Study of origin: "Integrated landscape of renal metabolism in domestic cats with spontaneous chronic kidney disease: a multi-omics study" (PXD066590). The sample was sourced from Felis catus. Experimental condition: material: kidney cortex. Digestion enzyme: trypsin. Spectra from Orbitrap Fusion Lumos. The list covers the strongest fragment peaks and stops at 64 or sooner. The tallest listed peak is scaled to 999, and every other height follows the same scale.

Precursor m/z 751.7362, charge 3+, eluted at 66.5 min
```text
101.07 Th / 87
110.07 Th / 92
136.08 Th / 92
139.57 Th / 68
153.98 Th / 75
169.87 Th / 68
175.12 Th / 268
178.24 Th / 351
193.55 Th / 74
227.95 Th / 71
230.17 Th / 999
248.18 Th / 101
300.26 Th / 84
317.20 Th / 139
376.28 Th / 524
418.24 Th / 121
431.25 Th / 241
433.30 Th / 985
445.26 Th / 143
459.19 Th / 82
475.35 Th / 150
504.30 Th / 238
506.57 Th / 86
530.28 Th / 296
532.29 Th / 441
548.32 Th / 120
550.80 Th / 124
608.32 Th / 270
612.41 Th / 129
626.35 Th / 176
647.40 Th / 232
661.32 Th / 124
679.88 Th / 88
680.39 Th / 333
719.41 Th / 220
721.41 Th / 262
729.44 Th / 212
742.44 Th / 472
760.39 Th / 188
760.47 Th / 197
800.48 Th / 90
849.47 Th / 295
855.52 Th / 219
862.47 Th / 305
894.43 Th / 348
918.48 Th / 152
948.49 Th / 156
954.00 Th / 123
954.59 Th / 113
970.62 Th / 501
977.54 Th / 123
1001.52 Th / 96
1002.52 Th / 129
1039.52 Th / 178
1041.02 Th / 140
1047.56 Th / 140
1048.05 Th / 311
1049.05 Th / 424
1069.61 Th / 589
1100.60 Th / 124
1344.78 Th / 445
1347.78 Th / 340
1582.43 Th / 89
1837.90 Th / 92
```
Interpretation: [TMT6plex]-QGDMVLEK[TMT6plex]PYSEATAR (confidence 99%)
Mods: a TMT 6/10/11-plex tag on the N-terminus and a TMT 6/10/11-plex tag on K8
Chemical formula: C92[13C]8H163N23[15N]2O31S
Mass error: -0.4 ppm
Backbone bonds with an ion: 9 of 15
From protein: AAA+ ATPase domain-containing protein (AFG3L2, A0ABI7W9F3)
Species: Felis catus
Peak annotations:
  101.07 Imm-Q
  136.08 Imm-Y
  175.12 y1
  230.17 cleaved tag
  418.24 y4
  530.28 b3
  626.35 y9 2+
  661.32 b4
  680.39 b8 2+
  760.39 b5
  862.47 y13 2+
  894.43 y8
  918.48 b12 2+
  948.49 y15 2+
  954.00 b13 2+
  1002.52 b7
Further peaks fit a co-eluting peptide: [TMT6plex]-SNTPILVDGK[TMT6plex]/2 at m/z 751.45, with y1 376.28, b2 431.25, y2 433.30, b3 532.29, y3 548.32, y4 647.40, y5 760.47, b6 855.52, b7 954.59, y7 970.62, b8 1069.61